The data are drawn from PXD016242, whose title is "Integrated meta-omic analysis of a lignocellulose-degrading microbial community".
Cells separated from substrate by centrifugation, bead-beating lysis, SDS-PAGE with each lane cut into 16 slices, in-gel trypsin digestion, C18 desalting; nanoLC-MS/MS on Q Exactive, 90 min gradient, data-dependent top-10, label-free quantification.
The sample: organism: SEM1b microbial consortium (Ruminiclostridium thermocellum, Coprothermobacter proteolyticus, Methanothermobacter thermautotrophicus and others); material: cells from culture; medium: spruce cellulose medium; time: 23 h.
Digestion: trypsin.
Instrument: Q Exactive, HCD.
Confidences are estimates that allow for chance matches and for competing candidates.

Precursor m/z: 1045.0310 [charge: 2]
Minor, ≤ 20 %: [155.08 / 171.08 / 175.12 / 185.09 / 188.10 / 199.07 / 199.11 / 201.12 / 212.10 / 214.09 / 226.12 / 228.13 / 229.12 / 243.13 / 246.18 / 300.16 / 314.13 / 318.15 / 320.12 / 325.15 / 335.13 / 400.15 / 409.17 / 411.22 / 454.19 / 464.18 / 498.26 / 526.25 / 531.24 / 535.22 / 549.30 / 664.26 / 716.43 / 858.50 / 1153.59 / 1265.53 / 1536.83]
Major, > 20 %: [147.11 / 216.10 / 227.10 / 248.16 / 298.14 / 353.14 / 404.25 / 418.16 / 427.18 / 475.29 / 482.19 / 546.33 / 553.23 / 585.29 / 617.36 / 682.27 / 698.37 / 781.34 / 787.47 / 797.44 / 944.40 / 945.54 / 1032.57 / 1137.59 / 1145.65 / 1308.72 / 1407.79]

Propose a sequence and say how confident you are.
(pyro)-QGSPEAEVYLSSAAVAAASAVK
Estimated confidence: confident

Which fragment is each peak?
y1 147.11, SP internal 185.09, PE-CO internal 199.11, LS internal 201.12, PE internal 227.10, EV internal 229.12, y2 246.18, PEA internal 298.14, AEV internal 300.16, SPE internal 314.13, a4 325.15, b4-H2O 335.13, b4 353.14, y4 404.25, PEAE internal 427.18, a5 454.19, b5-H2O 464.18, y5 475.29, b5 482.19, PEAEV internal 526.25, b6-H2O 535.22, y6 546.33, b6 553.23, y7 617.36, b7-H2O 664.26, b7 682.27, y8 716.43, b8 781.34, y9 787.47, y10 858.50, b9 944.40, y11 945.54, y12 1032.57, y13 1145.65, y14 1308.72, y15 1407.79, y16 1536.83

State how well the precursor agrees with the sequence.
The expected m/z is 1045.0260, making the error +4.8 ppm.

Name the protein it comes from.
Probable 3-isopropylmalate dehydratase large subunit (leuC, O27439, Methanothermobacter thermautotrophicus), residues 388 to 409.

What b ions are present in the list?
b4, b5, b6, b7, b8 and b9.

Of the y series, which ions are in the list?
y1, y2, y4, y5, y6, y7, y8, y9, y10, y11, y12, y13, y14, y15 and y16.